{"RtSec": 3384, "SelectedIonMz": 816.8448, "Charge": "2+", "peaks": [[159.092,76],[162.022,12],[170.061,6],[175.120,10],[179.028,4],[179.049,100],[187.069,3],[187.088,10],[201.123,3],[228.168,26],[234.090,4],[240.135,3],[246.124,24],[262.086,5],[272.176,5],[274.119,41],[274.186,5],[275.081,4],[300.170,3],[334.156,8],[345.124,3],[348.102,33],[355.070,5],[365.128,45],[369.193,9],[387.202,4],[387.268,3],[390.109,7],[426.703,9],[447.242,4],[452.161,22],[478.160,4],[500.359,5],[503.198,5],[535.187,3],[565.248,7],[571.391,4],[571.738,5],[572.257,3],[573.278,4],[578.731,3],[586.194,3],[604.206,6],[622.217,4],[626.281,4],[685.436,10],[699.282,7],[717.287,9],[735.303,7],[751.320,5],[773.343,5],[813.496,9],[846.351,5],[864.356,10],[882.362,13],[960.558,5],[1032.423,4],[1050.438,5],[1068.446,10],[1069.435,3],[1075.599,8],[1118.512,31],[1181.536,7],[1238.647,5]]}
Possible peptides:
1) C[Carbamidomethyl]TTDGSLFWISWC[Carbamidomethyl] (confident)
Modifications: carbamidomethylation on C1 and carbamidomethylation on C13 | Elemental formula: C73H101N17O22S2 | Intensity explained: 62% | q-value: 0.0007 | Source protein: Fibronectin type-II domain-containing protein (A0A3Q2I719) | Termini: one end was not made by the enzyme | Order taken from the database: C1-T2, T3-D4
What each peak is: 179.05 y1; 159.09 imm W; 365.13 y2; 274.12 internal SW; 246.12 internal SW-CO; 452.16 y3; 882.36 b8; 1068.45 b9; 864.36 b8-H2O; 717.29 b7-H2O; 369.19 internal WIS-H2O; 334.16 internal FW; 735.30 b7; 565.25 y4; 1181.54 b10; 604.21 b6-H2O; 1050.44 b9-H2O; 751.32 y5; 272.18 internal WI-CO; 262.09 b2; 478.16 b4; 387.20 internal WIS; 447.24 internal LFW; 622.22 b6; 234.09 a2; 535.19 b5; 345.12 b3-H2O; 201.12 internal SL; 300.17 internal WI

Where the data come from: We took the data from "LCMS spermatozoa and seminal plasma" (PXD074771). Taxon: Equus caballus. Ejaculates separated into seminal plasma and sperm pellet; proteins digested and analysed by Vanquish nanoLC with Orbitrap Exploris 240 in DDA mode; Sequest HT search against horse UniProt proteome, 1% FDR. Conditions of this sample: material: seminal plasma. Protease used: trypsin. Fragmentation used: HCD.